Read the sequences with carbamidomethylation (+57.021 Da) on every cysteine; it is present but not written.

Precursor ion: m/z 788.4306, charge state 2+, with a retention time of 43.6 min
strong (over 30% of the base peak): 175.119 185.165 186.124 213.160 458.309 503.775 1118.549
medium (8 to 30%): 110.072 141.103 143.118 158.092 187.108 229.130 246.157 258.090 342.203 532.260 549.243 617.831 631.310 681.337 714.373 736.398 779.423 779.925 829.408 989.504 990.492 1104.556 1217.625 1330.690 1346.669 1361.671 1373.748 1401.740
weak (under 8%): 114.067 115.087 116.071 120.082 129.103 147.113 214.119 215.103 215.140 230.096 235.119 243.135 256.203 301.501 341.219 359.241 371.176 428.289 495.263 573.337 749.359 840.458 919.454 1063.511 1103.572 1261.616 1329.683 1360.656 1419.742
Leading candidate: VLELDNRYDVIAR 0.99
Molecular formula: C69H114N20O22; Monoisotopic mass: 1574.8417 Da; Precursor error: +3.2 ppm; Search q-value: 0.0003; Protein match: Small ribosomal subunit protein uS9 (rpsI, A0ABY6IA84); Residues: 93-105; Taxon: Streptomyces peucetius; Order taken from the database: V1-L2, L4-D5, N6-R7
Assigned peaks: 158.092 y1-NH3+; 175.119 y1+; 185.165 a2+; 187.108 internal-DV-CO; 213.160 b2+; 215.103 internal-DV; 215.140 internal-LE-CO; 229.130 y2-NH3+; 243.135 internal-LE; 246.157 y2+; 342.203 b3+; 359.241 y3+; 458.309 y4+; 495.263 y8-NH3++; 503.775 y8++; 549.243 internal-DNRY; 573.337 y5+; 617.831 y10++; 736.398 y6+; 779.423 precursor-H2O++; 779.925 precursor-H2O++ M+1; 840.458 b7+; 1118.549 b9+; 1217.625 b10+; 1330.690 b11+; 1346.669 y11-NH3+; 1373.748 a12+; 1401.740 b12+

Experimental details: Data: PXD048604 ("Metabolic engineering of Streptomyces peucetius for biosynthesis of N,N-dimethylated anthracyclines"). This one is from Streptomyces peucetius subsp. caesius. Enzyme used for proteolysis: trypsin. Measured on Q Exactive HF (HCD).